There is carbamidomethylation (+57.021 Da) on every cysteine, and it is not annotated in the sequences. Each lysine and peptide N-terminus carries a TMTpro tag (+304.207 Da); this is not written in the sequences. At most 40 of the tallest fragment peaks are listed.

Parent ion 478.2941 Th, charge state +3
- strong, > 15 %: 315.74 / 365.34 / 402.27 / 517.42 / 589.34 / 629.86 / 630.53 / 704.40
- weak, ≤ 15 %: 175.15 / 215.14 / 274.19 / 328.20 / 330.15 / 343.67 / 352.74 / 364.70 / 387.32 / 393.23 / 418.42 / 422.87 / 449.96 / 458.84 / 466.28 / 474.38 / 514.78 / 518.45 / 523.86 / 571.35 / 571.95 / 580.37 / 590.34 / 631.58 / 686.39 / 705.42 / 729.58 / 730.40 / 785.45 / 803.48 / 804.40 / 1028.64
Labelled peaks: y1 at 175.15, y2 at 274.19, b3++ at 315.74, y6++ at 352.74, b4++ at 365.34, y3 at 387.32, y7-H2O++ at 393.23, y7++ at 402.27, b1 at 418.42, b5++ at 422.87, y8-H2O++ at 449.96, y8++ at 458.84, y4 at 474.38, b7-H2O++ at 514.78, b2 at 517.42, b2 isotope at 518.45, b7++ at 523.86, b8-H2O++ or y5-H2O at 571.35, b8++ at 580.37, y5 at 589.34, y5 isotope at 590.34, b9++ at 629.86, b3 at 630.53, b3 isotope at 631.58, y6-H2O at 686.39, y6 at 704.40, y6 isotope at 705.42, b4 at 729.58, b4 isotope at 730.40, y7-H2O at 785.45, y7 at 803.48, y7 isotope at 804.40
Call: IVLVDDSIVR [0.99]
Intensity explained: 96%
Bonds covered: 9 of 9
Protein match: Amidophosphoribosyltransferase (PPAT, Q06203)
Protein's organism: Homo sapiens
Order taken from the database: none

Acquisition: The sample derives from Homo sapiens. Recorded for this sample: strain: HEK293T; material: cell lysate, soluble fraction after heating; treatment: thermal gradient 42-62 °C (PISA); fraction: 3. Digestion protease: trypsin. Run on Orbitrap Eclipse, fragmented with CID. Low-resolution MS/MS; allow 0.5 m/z on fragment masses.